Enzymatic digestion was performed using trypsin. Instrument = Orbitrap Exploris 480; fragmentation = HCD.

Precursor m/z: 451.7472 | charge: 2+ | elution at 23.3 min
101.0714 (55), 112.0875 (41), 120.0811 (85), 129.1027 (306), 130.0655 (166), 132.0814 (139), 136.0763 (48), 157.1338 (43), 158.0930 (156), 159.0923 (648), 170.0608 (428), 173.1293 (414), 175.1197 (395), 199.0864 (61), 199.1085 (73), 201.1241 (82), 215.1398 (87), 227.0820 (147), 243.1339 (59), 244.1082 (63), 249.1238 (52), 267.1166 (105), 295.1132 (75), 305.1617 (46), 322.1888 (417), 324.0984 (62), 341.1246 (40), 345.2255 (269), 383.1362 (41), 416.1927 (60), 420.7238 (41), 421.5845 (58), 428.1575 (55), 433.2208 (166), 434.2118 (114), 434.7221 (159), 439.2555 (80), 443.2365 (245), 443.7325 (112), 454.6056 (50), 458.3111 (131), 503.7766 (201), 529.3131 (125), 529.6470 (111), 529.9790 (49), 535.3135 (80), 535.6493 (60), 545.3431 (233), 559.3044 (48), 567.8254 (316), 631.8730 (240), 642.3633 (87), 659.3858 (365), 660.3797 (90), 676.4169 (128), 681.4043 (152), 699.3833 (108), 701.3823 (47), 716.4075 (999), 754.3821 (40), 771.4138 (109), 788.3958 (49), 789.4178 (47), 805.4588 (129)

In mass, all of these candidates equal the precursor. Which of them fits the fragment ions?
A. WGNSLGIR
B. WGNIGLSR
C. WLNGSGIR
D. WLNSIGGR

A, i.e. WGNSLGIR.

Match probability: 0.99
Annotated peaks:
m/z 112.0875: Imm-R-NH3
m/z 158.0930: y1-NH3+
m/z 159.0923: Imm-W
m/z 175.1197: y1+
m/z 244.1082: b2+
m/z 341.1246: b3-NH3+
m/z 345.2255: y3+
m/z 428.1575: b4-NH3+
m/z 443.2365: precursor-NH3++
m/z 458.3111: y4+
m/z 545.3431: y5+
m/z 642.3633: y6-NH3+
m/z 659.3858: y6+
m/z 699.3833: y7-NH3+
m/z 716.4075: y7+